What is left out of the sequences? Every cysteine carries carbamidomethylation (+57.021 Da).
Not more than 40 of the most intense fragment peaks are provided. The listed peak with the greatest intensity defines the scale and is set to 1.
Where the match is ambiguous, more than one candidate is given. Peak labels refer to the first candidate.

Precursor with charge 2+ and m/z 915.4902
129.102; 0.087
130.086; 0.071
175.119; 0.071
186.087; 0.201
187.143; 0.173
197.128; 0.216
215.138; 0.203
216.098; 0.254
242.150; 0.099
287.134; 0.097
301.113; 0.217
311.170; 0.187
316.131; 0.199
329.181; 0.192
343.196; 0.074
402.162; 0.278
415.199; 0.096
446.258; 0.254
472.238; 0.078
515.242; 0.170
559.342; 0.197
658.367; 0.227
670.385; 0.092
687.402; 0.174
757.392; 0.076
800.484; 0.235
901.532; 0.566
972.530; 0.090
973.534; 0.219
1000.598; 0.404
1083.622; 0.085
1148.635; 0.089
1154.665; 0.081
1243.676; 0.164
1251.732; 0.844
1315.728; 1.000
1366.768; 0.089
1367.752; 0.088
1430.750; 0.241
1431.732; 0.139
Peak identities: 129.102: y1-H2O | 130.086: y1-NH3 | 186.087: int(NA) | 187.143: a2 | 197.128: b2-H2O | 215.138: b2 | 216.098: int(TN) | 242.150: int(IQ) | 287.134: int(TNA) | 301.113: int(NAD) | 311.170: b3-H2O | 316.131: int(PAM(+15.99)) | 329.181: b3 | 343.196: int(TIQ) | 402.162: int(TNAD) | 415.199: int(PAM(+15.99)V) | 446.258: y4 | 515.242: b5 | 559.342: y5 | 658.367: y12^2+ | 687.402: y6 | 800.484: y7 | 901.532: y8 | 1000.598: y9 | 1251.732: y12-CH4SO | 1315.728: y12 | 1430.750: y13
Best candidate: ITNADPAM(+15.99)VTIQLGELK (99%)
Modified residues: oxidation on M8
Theoretical neutral mass: 1828.9605 Da
Precursor mass error: +2.9 ppm
Bonds covered: 10 of 16
Neutral mass: 1828.966 Da

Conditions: The specimen is from Mytilus edulis. Sample details: material: digestive gland mitochondria; extract: phosphoprotein enrichment; treatment: normoxic control. Proteins were digested with trypsin. What were the spectra measured on? Q Exactive.